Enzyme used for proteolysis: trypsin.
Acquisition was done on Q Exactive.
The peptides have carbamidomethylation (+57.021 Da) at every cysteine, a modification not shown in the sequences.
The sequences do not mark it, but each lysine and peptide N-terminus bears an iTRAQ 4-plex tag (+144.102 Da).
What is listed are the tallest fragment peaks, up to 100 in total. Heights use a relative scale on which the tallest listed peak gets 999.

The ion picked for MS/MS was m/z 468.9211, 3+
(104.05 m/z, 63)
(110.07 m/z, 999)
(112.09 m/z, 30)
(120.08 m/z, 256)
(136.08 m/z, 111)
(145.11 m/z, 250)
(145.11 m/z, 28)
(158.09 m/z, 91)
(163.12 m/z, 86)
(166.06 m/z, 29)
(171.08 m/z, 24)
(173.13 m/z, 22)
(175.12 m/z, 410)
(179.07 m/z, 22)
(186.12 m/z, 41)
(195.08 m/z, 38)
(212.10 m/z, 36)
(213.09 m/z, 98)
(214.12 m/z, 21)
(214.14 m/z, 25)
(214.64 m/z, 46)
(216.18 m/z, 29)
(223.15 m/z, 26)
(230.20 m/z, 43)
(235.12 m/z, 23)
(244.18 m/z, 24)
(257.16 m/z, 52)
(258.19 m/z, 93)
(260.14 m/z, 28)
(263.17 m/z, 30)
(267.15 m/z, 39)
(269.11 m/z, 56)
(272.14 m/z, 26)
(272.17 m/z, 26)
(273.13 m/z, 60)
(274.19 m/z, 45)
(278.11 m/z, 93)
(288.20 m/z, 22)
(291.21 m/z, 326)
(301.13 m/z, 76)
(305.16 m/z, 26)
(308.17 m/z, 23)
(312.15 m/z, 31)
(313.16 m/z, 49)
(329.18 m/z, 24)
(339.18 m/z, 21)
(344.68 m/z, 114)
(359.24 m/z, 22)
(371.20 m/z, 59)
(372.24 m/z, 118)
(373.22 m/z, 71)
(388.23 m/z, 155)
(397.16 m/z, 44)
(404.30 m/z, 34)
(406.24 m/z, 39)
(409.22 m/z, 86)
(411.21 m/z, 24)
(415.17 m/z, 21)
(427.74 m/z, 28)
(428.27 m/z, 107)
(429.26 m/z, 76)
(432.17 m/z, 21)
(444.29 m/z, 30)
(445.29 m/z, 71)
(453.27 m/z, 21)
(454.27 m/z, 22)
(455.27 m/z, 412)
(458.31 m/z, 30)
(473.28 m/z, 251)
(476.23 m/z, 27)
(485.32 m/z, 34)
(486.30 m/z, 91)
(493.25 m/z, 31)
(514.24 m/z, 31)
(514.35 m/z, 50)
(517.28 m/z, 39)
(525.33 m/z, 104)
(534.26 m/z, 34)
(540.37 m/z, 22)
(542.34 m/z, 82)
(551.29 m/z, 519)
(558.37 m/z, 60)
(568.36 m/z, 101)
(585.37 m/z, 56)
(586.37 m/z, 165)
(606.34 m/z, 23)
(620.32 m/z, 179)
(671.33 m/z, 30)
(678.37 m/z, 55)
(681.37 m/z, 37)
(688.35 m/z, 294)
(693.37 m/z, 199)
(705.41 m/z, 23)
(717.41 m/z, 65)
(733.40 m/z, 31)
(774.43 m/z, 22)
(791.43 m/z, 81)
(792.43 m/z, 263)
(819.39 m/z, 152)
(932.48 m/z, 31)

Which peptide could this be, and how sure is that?
1) INTLMHYNVR: 99%

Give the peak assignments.
104.05 -> imm(M), 110.07 -> imm(H), 112.09 -> imm(R-NH3), 136.08 -> imm(Y), 145.11 -> intact tag, 158.09 -> y1-NH3, 175.12 -> y1, 186.12 -> int NV-CO, 214.12 -> int NV, 230.20 -> a1, 257.16 -> y2-NH3, 258.19 -> b1, 269.11 -> int MH, 273.13 -> int HY-CO, 274.19 -> y2, 278.11 -> int YN, 301.13 -> int HY, 329.18 -> int NTL, 344.68 -> y5^2, 371.20 -> y3-NH3, 372.24 -> b2, 388.23 -> y3, 415.17 -> int HYN, 427.74 -> b6^2, 432.17 -> int MHY, 445.29 -> a3, 455.27 -> b3-H2O, 473.28 -> b3, 514.24 -> int HYNV, 534.26 -> y4-NH3, 551.29 -> y4, 558.37 -> a4, 568.36 -> b4-H2O, 586.37 -> b4, 671.33 -> y5-NH3, 688.35 -> y5, 717.41 -> b5, 819.39 -> y6, 932.48 -> y7